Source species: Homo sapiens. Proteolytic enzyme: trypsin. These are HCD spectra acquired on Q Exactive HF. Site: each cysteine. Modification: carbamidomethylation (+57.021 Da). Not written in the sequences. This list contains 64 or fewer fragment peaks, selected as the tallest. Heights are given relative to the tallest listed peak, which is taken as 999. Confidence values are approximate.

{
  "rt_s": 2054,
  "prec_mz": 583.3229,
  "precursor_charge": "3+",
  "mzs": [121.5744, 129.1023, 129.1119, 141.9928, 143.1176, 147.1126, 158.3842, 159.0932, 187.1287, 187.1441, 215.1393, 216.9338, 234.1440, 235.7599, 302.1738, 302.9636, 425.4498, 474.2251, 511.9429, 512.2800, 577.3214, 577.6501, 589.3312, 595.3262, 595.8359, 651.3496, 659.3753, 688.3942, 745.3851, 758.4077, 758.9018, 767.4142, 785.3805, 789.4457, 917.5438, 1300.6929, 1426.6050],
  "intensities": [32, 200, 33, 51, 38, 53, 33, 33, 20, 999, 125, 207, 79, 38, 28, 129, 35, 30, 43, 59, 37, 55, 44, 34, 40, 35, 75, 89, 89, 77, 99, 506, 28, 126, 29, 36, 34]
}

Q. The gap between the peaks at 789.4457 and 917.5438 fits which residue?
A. The distance between the peaks is 128.0981, which fits the residue mass of lysine (K), 128.0950.

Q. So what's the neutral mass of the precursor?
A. 1746.947 Da, obtained as 3 × (m/z − 1.00728).

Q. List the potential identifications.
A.
- TISEKASNKTVQNLSK: near certain

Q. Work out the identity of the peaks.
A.
187.1441 a2
767.4142 y14^2
129.1023 y1-18
789.4457 y7
215.1393 b2
758.9018 y14-17^2
688.3942 y6
234.1440 y2
758.4077 y14-18^2
659.3753 y12^2
512.2800 y14^3 isotope
577.6501 parent-17^3
147.1126 y1
589.3312 y5
511.9429 y14^3
577.3214 parent-18^3
595.3262 y11^2
917.5438 y8
302.1738 b3